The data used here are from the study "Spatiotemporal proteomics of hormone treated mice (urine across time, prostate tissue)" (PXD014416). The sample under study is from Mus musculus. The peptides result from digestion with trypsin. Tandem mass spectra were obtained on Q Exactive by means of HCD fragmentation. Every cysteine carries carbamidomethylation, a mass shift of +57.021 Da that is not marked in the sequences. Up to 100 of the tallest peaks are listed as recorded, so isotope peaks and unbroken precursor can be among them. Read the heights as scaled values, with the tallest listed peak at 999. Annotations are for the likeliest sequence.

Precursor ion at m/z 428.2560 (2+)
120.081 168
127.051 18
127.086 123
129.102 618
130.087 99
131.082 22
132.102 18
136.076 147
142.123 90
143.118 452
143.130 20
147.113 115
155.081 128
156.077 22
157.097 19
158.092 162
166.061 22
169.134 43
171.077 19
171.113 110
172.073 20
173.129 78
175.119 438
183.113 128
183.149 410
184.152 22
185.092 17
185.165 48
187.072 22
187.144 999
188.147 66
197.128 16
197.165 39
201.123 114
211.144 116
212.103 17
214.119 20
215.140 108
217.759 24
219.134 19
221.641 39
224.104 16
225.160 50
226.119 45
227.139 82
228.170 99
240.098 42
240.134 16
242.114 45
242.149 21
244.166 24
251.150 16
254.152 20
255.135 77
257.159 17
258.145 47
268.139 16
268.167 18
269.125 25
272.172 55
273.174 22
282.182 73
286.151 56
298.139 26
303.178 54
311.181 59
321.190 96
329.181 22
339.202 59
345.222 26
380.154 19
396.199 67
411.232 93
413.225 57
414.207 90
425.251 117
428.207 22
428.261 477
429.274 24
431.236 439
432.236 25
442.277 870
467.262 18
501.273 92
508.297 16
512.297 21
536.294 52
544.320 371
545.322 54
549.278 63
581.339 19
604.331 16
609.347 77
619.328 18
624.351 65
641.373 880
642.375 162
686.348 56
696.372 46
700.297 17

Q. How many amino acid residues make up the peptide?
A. The peptide is 7 residues long.

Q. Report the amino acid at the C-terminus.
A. Arginine (R)

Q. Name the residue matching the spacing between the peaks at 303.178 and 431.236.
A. The step is 128.058; glutamine (Q) has residue mass 128.059 and matches it.

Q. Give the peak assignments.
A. 175.119 y1 +R, 303.178 y2 +Q, 431.236 y3 +Q, 544.320 y4 +I, 641.373 y5 +P, 321.190 y5(2+), 215.140 b2 +TI, 158.092 y1-17, 286.151 y2-17, 413.225 y3-18, 414.207 y3-17, 624.351 y5-17, 197.128 b2-18, 187.144 a2, 339.202 PIQ internal, 467.262 PIQQ internal, 188.147 a2 13C, 432.236 y3 13C, 545.322 y4 13C, 642.375 y5 13C

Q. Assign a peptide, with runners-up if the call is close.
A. TIPIQQR (prob. 98%)

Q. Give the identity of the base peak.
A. It is a2 at m/z 187.144: the first 2 residues (TI), charge 1+, minus CO.

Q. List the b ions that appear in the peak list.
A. b2.

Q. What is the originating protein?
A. Utrophin (Utrn, E9Q6R7), residues 1848 to 1854.

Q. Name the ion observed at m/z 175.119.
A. m/z 175.119 is identified as y1, representing the last residue (R), charge 1+.